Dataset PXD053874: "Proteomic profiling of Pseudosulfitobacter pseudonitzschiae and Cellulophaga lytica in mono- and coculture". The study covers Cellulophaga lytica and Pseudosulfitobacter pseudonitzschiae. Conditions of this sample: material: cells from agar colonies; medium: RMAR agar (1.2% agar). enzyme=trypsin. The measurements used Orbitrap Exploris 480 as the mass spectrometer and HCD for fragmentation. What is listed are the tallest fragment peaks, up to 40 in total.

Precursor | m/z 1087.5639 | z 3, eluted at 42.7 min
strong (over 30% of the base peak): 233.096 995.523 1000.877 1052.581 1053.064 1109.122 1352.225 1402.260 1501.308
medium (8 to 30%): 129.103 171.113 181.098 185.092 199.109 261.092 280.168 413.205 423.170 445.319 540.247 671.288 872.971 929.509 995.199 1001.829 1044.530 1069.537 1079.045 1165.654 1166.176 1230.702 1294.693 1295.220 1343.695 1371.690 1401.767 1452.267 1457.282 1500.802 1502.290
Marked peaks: y4 = 445.319 | y15++ = 872.971 | y16++ = 929.509 | y18++ = 1052.581 | y19++ = 1109.122 | y20++ = 1165.654 | y22++ = 1294.693 | y23++ = 1352.225 | y24++ = 1401.767 | y25++ = 1452.267 | y26++ = 1500.802 | y26+++ = 1000.877 | b2 = 261.092 | y1-H2O = 129.103 | y23-NH3++ = 1343.695 | b5-H2O = 540.247 | a2 = 233.096 | PTVD internal = 413.205 | y24++ 13C = 1402.260 | y26++ 13C = 1501.308
Candidates:
#1 EMPTVDEELLFVIDEKNNQIELTDKGIK	90%
Molecular formula: C143H234N34O50S | Explained intensity: 61% | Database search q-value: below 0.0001 | Precursor neutral mass: 3259.670 Da | Residues the ladder does not order: E1-M2, F11-V12, D14-D24, K25-K28